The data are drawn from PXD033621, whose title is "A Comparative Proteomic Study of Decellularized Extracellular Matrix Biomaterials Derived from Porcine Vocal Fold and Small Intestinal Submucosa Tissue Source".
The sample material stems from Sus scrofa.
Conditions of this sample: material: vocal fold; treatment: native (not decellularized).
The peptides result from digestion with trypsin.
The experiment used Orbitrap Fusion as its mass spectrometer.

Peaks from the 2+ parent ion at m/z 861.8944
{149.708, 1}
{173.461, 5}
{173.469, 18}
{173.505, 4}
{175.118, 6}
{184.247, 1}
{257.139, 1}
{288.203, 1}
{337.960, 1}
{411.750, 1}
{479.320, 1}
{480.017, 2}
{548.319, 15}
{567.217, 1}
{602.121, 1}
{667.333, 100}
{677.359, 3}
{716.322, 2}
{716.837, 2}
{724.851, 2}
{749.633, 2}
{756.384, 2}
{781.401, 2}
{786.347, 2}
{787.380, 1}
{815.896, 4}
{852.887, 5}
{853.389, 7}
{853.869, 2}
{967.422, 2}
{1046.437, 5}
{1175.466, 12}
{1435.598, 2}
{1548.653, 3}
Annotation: y1+ +R 175.118, y2+ +L 288.203, y4+ +PY 548.319, y5+ +E 677.359, y7+ +C[Carboxymethyl]E 967.422, y10++ +PIR 667.333, y11++ +D 724.851, y12++ +I 781.401, b6+ 756.384, b8+ +C[Carboxymethyl]E 1046.437, b9+ +E 1175.466, b11+ +PY 1435.598, b12+ +L 1548.653, y11-NH3++ 716.322, p-H2O++ 852.887, p-NH3++ 853.389, PIRC[Carboxymethyl]EE internal 786.347
Possible sequences: {"C[Carboxymethyl]IDPIRC[Carboxymethyl]EEPYLR": 0.99}
Modified residues: carboxymethylation on C1 and carboxymethylation on C7
Chemical formula: C73H115N19O25S2
Precursor error: -0.6 ppm
Bond coverage: 8 of 12
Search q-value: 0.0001
Neutral mass: 1721.774 Da
Residues the ladder does not order: P4-R6, C7-E8, P10-Y11